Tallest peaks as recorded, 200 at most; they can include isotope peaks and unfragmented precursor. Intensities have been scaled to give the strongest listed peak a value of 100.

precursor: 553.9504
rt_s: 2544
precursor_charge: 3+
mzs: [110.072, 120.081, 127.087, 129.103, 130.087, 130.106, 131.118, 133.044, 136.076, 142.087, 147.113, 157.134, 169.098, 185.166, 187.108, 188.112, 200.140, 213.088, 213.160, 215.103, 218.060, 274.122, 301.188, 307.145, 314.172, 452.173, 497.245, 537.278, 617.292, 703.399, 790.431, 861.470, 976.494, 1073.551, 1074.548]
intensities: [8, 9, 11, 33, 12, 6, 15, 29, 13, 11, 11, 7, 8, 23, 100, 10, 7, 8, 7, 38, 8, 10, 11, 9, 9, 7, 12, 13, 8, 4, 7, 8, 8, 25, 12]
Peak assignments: y1+ +K 147.113; y6+ 703.399; y7+ +S 790.431; y8+ +A 861.470; y9+ +D 976.494; y10+ +P 1073.551; y10++ 537.278; y11++ +C[+57.0215] 617.292; b2+ +DV 215.103; b3+ +V 314.172; y1-H2O+ 129.103; y1-NH3+ 130.087; a2+ 187.108; internal VI-CO 185.166; internal AK 200.140; internal PD 213.088; internal VI 213.160; internal IC[+57.0215] 274.122; imm. C(cam) 133.044; y1-H2O+ isotope 130.106; a2+ isotope 188.112; y10+ isotope 1074.548
Rank 1: DVVIC[+57.0215]PDASLEDAKK
ID confidence: 99%
Competing matches: none close
PTMs: carbamidomethylation on C5
Chemical formula: C70H118N18O26S
Mass error: +6.5 ppm
Cleavages seen: 9 of 14
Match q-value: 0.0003
Protein match: protein deglycase (PARK7, A0A9L0SBB9)
Protein positions: 49-63
Organism: Equus caballus
Neutral mass: 1658.829 Da
Residues whose order the peaks leave open: D1-V2, L10-K14

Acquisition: Sample: Equus caballus. The proteins underwent trypsin digestion. The instrument used was Q Exactive.